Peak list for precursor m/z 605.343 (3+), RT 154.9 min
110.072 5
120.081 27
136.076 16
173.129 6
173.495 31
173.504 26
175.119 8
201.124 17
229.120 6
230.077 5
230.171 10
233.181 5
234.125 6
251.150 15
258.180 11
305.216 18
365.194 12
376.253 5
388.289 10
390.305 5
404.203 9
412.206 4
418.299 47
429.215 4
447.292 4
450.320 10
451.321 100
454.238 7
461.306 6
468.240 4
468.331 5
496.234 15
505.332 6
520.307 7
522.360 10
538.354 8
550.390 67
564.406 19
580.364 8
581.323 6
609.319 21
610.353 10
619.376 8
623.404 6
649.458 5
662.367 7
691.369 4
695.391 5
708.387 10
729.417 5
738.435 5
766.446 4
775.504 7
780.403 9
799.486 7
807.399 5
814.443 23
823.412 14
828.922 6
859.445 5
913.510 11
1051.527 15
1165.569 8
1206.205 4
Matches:
1. LHNMIVDLDNVVK[TMTpro] | secure
Modifications: a TMTpro tag on K13
Chemical formula: C74[13C]7H137N19[15N]2O23S
Backbone bonds with an ion: 10 of 12
Protein match: MICOS complex subunit Mic60 (Immt, Q8CAQ8)
Residues: 330-342
Taxon: Mus musculus
Measured neutral mass: 1813.007 Da
Order not shown by the fragments: L1-H2, L8-D9
Annotation: 110.07: imm H, 251.15: b2+, 305.22: intact tag, 365.19: b3+, 412.21: b7++, 451.32: y1+, 468.24: a4+, 496.23: b4+, 550.39: y2+, 581.32: a5+, 609.32: b5+, 649.46: y3+, 708.39: b6+, 823.41: b7+, 1051.53: b9+, 1165.57: b10+

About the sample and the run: The specimen is from Mus musculus. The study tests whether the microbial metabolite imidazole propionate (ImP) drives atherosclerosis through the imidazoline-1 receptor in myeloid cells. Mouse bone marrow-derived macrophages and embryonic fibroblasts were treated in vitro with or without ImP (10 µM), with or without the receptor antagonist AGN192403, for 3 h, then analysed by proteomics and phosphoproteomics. Digestion of the proteins employed trypsin. Run on Orbitrap Fusion, fragmented with HCD.